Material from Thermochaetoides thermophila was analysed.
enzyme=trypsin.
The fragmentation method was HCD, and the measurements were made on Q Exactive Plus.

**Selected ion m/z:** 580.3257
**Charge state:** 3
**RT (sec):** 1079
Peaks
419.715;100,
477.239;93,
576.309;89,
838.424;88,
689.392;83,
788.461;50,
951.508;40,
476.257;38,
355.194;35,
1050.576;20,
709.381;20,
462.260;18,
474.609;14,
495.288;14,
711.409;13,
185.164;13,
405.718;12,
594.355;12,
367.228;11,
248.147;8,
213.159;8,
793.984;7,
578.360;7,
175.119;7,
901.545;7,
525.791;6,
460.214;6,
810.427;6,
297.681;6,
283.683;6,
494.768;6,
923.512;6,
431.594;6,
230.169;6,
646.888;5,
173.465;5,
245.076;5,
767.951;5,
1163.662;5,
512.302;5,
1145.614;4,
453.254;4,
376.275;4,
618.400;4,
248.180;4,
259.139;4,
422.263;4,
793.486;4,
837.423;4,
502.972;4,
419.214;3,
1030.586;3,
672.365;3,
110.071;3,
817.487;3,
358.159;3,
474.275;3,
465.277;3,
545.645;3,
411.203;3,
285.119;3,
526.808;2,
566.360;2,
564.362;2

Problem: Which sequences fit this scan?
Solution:
#1 (tmt)-HQVDEIVLVGGSTR - 0.99

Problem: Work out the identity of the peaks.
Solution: 110.07 is imm H, 175.12 is y1, 185.16 is internal IV-CO, 213.16 is internal IV, 230.17 is whole tag, 245.08 is internal DE, 248.15 is b2^2+, 259.14 is y2-NH3, 297.68 is b3^2+, 355.19 is b4^2+, 358.16 is internal DEI, 367.23 is b1, 411.20 is b5-NH3^2+, 419.72 is b5^2+, 460.21 is y5-NH3, 476.26 is b6^2+, 477.24 is y5, 495.29 is b2, 525.79 is b7^2+, 566.36 is a3, 576.31 is y6, 594.36 is b3, 672.37 is y7-NH3, 689.39 is y7, 709.38 is b4, 788.46 is y8, 810.43 is a5, 838.42 is b5, 901.55 is y9, 923.51 is a6, 951.51 is b6, 1030.59 is y10, 1050.58 is b7, 1145.61 is y11, 1163.66 is b8

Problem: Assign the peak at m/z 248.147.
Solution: Ion b2^2+ is the peak at m/z 248.147: the first 2 residues (HQ), charge 2+.

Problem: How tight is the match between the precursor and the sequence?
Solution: Since the calculated m/z is 580.3265, the error works out to -1.4 ppm.

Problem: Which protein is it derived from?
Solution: Ribosome-associated molecular chaperone SSB1 (SSB1, G0SCU5, Chaetomium thermophilum), residues 333 to 346.